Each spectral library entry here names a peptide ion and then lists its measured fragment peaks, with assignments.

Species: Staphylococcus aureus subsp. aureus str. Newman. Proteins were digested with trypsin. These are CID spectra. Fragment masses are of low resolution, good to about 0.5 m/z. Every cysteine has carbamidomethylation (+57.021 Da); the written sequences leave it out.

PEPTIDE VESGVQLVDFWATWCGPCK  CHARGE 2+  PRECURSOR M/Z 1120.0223
(461.22,12) [y4]
(582.40,5) [b6-H2O]
(600.40,5) [b6]
(621.35,16) [y5]
(622.34,5) [y5 iso1]
(668.52,9)
(684.55,6)
(685.40,4)
(695.45,5) [b7-H2O]
(699.47,5)
(713.50,17) [b7]
(714.47,4)
(794.42,10) [b8-H2O]
(807.42,24) [y6]
(808.54,8) [y6 iso1]
(812.42,15) [b8]
(813.53,7) [b8 iso1]
(908.47,44) [y7]
(909.55,21)
(910.72,4)
(916.07,4)
(921.64,4)
(927.67,10) [b9]
(961.47,6) [y8-H2O]
(975.62,8)
(979.54,68) [y8]
(980.49,23) [y8 iso1]
(997.29,8)
(1006.15,8) [y17++]
(1056.67,6) [b10-H2O]
(1074.78,21) [b10]
(1075.75,8) [b10 iso1]
(1102.48,7)
(1147.69,5) [y9-H2O]
(1165.61,48) [y9]
(1166.67,19) [y9 iso1]
(1232.79,4) [a11]
(1242.73,5) [b11-H2O]
(1260.71,15) [b11]
(1261.73,9) [b11 iso1]
(1264.17,6)
(1277.84,4)
(1312.70,24) [y10]
(1313.72,12)
(1331.75,14) [b12]
(1332.88,8) [b12 iso1]
(1409.73,5) [y11-H2O]
(1410.73,4)
(1414.92,6) [b13-H2O]
(1427.68,100) [y11]
(1428.67,38) [y11 iso1]
(1432.95,4) [b13]
(1526.81,32) [y12]
(1527.84,40)
(1601.04,6)
(1618.99,6) [b14]
(1639.94,18) [y13]
(1640.95,17) [y13 iso1]
(1751.99,5)
(1761.69,4)
(1768.07,15) [y14]
(1768.93,5) [y14 iso1]
(1779.06,4) [b15]
(1780.11,6) [b15 iso1]
ID confidence: near certain